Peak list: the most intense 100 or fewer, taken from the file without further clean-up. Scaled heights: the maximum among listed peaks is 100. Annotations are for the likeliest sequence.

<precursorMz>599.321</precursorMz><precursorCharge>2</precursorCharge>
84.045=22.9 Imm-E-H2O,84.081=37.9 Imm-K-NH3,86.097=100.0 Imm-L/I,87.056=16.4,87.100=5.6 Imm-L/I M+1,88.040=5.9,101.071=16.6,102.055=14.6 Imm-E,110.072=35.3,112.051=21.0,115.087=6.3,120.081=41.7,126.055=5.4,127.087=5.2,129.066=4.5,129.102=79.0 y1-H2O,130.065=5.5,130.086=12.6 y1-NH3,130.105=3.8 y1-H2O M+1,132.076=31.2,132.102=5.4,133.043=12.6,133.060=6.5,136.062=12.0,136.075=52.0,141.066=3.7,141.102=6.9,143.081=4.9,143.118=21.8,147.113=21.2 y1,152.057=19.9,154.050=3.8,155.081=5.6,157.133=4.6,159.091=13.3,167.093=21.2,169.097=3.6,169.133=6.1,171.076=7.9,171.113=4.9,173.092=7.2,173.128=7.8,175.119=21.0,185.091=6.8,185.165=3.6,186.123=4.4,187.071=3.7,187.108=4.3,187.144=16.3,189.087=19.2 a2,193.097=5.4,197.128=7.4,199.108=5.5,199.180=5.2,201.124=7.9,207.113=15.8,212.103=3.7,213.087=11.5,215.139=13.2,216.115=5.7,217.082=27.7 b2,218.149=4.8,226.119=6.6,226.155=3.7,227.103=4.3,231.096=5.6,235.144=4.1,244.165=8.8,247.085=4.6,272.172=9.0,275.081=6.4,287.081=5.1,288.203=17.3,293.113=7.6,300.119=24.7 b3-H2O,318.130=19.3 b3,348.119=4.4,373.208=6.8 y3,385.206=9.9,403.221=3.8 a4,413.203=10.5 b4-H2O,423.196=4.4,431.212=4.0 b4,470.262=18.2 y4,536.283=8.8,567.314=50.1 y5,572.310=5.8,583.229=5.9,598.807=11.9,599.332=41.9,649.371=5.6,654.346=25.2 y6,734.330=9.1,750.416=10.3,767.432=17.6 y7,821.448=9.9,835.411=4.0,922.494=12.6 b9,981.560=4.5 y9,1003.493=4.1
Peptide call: SETILSPPPEK
Match probability: 0.99
Alternatives: none
Modifications: none
Calculated monoisotopic mass: 1196.6289 Da
Share of listed intensity explained: 41%
Bonds covered: 9 of 10
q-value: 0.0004
From protein: Core histone macro-H2A.2 (Macroh2a2, Q8CCK0)
Location: 124-134
Residues the ladder does not order: S1-E2

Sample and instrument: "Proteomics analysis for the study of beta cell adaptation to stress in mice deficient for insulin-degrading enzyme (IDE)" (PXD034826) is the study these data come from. Species sampled: Mus musculus. The sample: strain: NOD; material: pancreatic islets. The proteins underwent trypsin digestion. Which instrument? timsTOF. These are deconvoluted peaks, so an ion of higher charge, the precursor included, can appear at its 1+ m/z.